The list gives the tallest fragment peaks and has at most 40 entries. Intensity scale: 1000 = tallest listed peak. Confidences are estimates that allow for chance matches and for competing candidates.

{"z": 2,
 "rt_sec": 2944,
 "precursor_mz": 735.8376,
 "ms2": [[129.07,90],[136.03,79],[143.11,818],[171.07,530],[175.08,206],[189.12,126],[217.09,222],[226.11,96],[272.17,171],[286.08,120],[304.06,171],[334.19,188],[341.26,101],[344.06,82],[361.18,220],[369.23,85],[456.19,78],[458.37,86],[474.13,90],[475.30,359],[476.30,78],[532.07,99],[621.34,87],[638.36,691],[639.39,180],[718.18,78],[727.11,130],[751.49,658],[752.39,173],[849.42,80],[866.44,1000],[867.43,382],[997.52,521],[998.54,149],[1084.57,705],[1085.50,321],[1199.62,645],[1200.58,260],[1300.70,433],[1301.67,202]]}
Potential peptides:
1. GLTDSMDLYNWR	very strong, 99%
PTMs: none; Chemical formula: C64H95N17O21S; Theoretical neutral mass: 1469.6609 Da; Error: -0.2 ppm; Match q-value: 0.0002; Residues the ladder does not order: G1-L2
Assigned peaks:
m/z 175.08: y1 +R
m/z 361.18: y2 +W
m/z 475.30: y3 +N
m/z 638.36: y4 +Y
m/z 751.49: y5 +L
m/z 866.44: y6 +D
m/z 997.52: y7 +M
m/z 1084.57: y8 +S
m/z 1199.62: y9 +D
m/z 1300.70: y10 +T
m/z 171.07: b2 +GL
m/z 272.17: b3 +T
m/z 474.13: b5 +DS
m/z 621.34: y4-NH3
m/z 849.42: y6-NH3
m/z 369.23: b4-H2O
m/z 456.19: b5-H2O
m/z 143.11: a2
m/z 727.11: prec-H2O(2+)
m/z 136.03: Imm-Y
m/z 476.30: y3 iso1
m/z 639.39: y4 iso1
m/z 752.39: y5 iso1
m/z 867.43: y6 iso1
m/z 998.54: y7 iso1
m/z 1085.50: y8 iso1
m/z 1200.58: y9 iso1
m/z 1301.67: y10 iso1

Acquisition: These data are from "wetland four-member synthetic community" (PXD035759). Sample conditions: organism: Ruminiclostridium cellulolyticum + Desulfovibrio vulgaris + Methanospirillum hungatei + Methanosaeta concilii; strain: H10 + Hildenborough + JF-1 + GP6; material: cells (quad-culture cell pellet); medium: modified VM medium with 10 g/L cellulose. The enzyme used for digestion was trypsin. Recorded with HCD fragmentation (instrument: LTQ Orbitrap Elite). The fragment scans are low resolution (about ±0.5 m/z).